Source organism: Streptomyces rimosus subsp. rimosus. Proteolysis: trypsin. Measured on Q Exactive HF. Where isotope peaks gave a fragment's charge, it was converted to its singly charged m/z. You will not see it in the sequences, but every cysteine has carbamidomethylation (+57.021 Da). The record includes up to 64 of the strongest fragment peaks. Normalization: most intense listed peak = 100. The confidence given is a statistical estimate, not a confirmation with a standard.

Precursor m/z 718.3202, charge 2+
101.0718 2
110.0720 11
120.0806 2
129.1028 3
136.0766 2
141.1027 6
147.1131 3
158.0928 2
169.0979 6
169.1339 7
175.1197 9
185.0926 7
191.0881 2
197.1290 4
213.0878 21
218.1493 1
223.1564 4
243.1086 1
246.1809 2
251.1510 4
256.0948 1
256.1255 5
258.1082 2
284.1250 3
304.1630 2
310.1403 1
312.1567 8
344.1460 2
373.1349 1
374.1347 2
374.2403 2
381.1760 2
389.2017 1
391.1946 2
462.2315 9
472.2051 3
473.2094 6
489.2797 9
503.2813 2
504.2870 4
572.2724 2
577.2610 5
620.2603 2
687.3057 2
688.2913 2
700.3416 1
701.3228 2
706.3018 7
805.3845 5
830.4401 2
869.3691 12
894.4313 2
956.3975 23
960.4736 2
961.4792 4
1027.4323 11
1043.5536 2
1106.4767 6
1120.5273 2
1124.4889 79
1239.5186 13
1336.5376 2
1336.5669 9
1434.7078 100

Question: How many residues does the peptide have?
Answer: Residue count: 13.

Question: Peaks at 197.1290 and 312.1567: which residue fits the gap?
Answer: Spacing 115.0277 -> aspartate (D), residue mass 115.0269.

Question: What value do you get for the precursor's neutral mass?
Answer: First m/z − 1.00728, then × 2: 1434.626 Da.

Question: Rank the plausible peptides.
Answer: {"VPDPASYEDASER": "99%"}

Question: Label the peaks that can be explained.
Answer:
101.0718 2 none
110.0720 11 none
120.0806 2 none
129.1028 3 none
136.0766 2 imm. Y
141.1027 6 int. PA-CO
147.1131 3 none
158.0928 2 y1-NH3
169.0979 6 int. PA
169.1339 7 a2
175.1197 9 y1
185.0926 7 int. PD-CO
191.0881 2 none
197.1290 4 b2
213.0878 21 int. PD
218.1493 1 none
223.1564 4 none
243.1086 1 none
246.1809 2 none
251.1510 4 none
256.0948 1 none
256.1255 5 none
258.1082 2 none
284.1250 3 int. DPA
304.1630 2 y2
310.1403 1 int. PDP
312.1567 8 b3
344.1460 2 none
373.1349 1 none
374.1347 2 none
374.2403 2 none
381.1760 2 int. PDPA
389.2017 1 none
391.1946 2 y3
462.2315 9 y4
472.2051 3 none
473.2094 6 none
489.2797 9 none
503.2813 2 none
504.2870 4 none
572.2724 2 none
577.2610 5 y5
620.2603 2 y11 2+
687.3057 2 none
688.2913 2 y6-H2O
700.3416 1 none
701.3228 2 none
706.3018 7 y6
805.3845 5 none
830.4401 2 none
869.3691 12 y7
894.4313 2 none
956.3975 23 y8
960.4736 2 none
961.4792 4 none
1027.4323 11 y9
1043.5536 2 none
1106.4767 6 y10-H2O
1120.5273 2 none
1124.4889 79 y10
1239.5186 13 y11
1336.5376 2 none
1336.5669 9 y12
1434.7078 100 none